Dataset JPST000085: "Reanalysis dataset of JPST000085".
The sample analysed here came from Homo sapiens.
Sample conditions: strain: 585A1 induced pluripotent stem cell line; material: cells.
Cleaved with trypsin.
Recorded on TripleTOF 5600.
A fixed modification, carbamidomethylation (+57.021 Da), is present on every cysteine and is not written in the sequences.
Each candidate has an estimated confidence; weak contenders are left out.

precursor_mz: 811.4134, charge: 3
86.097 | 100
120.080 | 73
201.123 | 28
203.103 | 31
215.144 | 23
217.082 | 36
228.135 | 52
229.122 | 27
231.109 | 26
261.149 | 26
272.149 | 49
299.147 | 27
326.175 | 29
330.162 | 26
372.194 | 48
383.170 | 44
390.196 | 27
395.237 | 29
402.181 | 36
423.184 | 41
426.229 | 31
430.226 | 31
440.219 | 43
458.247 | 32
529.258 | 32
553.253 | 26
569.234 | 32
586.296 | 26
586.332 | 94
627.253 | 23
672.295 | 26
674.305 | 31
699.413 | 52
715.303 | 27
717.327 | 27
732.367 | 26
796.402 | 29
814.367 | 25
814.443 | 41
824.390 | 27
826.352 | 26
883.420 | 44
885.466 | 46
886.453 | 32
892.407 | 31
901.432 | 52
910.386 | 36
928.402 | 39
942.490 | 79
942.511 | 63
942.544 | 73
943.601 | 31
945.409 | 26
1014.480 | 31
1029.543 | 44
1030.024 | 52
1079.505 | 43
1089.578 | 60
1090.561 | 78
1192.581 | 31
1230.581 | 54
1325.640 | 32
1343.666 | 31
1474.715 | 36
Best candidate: INLSEQTDITDLFGADLPVEGGK (90%)
Molecular formula: C106H170N26O39; Error: +2.7 ppm; Bond coverage: 9 of 22; Organism: Homo sapiens; Observed mass: 2431.218 Da; Order not shown by the fragments: I1-N2, L3-D8, I9-D11, L17-V19, E20-K23
Labelled peaks: 86.097 imm(L/I) | 120.080 imm(F) | 228.135 b2 | 326.175 internal DLP | 372.194 y4-H2O | 390.196 y4 | 440.219 internal PVEGG | 699.413 y7 | 814.443 y8 | 883.420 b8-H2O | 885.466 y9 | 901.432 b8 | 942.490 y10 | 1089.578 y11 | 1230.581 b11 | 1325.640 b12-H2O | 1343.666 b12